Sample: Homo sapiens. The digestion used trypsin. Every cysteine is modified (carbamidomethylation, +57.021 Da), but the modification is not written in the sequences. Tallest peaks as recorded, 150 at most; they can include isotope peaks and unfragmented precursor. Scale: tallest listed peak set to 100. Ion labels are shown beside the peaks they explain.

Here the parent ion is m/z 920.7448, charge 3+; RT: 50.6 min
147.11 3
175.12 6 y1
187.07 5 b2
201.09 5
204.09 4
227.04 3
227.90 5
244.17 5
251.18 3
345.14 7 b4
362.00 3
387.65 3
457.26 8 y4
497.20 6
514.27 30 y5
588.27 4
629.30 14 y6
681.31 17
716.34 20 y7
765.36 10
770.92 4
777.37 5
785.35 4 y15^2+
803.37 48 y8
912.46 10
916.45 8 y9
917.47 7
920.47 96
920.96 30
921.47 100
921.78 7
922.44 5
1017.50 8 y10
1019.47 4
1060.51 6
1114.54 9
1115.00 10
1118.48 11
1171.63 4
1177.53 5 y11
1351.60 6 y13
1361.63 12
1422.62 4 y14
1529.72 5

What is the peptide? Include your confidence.
ADASSTPSFQQAFASSCTISSN(deam)GPGQR
Confidence in the match: firm, 99%

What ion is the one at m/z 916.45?
m/z 916.45 is identified as y9, representing the last 9 residues (ISSNGPGQR), charge 1+.

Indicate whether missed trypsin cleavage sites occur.
No missed cleavages.

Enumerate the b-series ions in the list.
b2 and b4.

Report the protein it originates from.
Tensin-3 (TNS3, Q68CZ2), residues 912 to 938.